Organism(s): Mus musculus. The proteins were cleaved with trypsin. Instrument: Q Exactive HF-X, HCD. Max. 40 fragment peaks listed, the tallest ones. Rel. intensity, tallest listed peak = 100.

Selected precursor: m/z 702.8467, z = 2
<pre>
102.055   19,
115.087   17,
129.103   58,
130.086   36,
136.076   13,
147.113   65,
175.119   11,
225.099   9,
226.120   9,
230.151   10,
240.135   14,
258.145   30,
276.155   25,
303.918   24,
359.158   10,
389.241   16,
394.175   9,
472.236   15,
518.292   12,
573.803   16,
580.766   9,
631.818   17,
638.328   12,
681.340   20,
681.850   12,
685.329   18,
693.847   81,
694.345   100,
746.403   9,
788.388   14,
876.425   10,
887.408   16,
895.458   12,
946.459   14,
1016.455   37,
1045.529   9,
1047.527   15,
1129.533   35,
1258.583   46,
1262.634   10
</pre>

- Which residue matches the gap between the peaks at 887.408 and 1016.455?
  The gap amounts to 129.047; the matching residue is glutamate (E) at residue mass 129.043.

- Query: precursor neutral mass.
  1403.679 Da, from (m/z − 1.00728) × 2.

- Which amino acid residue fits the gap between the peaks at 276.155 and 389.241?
  gap=113.086; residue=leucine or isoleucine (L/I); residue mass=113.084

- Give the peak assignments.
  [(694.345, "precursor-NH3++"), (693.847, "precursor-H2O++"), (147.113, "y1"), (129.103, "y1-H2O"), (1258.583, "b10"), (1016.455, "b8"), (130.086, "y1-NH3"), (1129.533, "b9"), (258.145, "y2-H2O"), (276.155, "y2"), (102.055, "a1"), (389.241, "y3"), (573.803, "y9++"), (887.408, "b7"), (518.292, "y4"), (638.328, "y10++")]

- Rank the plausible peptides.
  EETLREEELEK - confident, 99%